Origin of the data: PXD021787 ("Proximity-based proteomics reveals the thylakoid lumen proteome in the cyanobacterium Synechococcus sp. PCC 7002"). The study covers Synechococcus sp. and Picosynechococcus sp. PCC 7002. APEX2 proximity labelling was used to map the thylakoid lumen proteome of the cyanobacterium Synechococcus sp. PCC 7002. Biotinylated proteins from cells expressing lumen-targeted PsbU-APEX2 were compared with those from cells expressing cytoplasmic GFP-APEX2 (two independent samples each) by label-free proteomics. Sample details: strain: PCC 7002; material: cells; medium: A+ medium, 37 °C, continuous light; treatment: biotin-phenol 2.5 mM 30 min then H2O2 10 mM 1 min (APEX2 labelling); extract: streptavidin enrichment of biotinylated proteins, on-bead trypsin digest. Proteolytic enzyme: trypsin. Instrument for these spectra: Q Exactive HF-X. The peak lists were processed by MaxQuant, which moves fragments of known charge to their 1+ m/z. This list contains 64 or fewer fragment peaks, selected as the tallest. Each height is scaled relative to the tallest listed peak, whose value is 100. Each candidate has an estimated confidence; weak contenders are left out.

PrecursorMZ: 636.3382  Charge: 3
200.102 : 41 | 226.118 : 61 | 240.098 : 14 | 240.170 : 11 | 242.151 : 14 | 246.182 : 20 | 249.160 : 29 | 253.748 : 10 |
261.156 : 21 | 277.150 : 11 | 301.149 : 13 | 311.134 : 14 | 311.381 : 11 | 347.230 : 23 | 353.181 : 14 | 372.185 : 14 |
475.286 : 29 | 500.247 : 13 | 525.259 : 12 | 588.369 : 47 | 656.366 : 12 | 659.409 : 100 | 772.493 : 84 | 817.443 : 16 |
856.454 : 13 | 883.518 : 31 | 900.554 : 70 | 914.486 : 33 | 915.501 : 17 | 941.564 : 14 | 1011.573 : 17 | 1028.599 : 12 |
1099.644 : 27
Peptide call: YLEHSLLHPAATEAQVK (90%)
Monoisotopic mass: 1905.9949 Da; Precursor mass error: -1.1 ppm; Matched intensity: 16%; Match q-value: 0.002; Residues whose order the peaks leave open: Y1-L2, E3-L6, A10-Q15, V16-K17
Interpreted peaks: 246.18 = y2+ | 249.16 = a2+ | 277.15 = b2+ | 372.19 = b6++ | 817.44 = y8+ | 856.45 = b7+ | 914.49 = y9+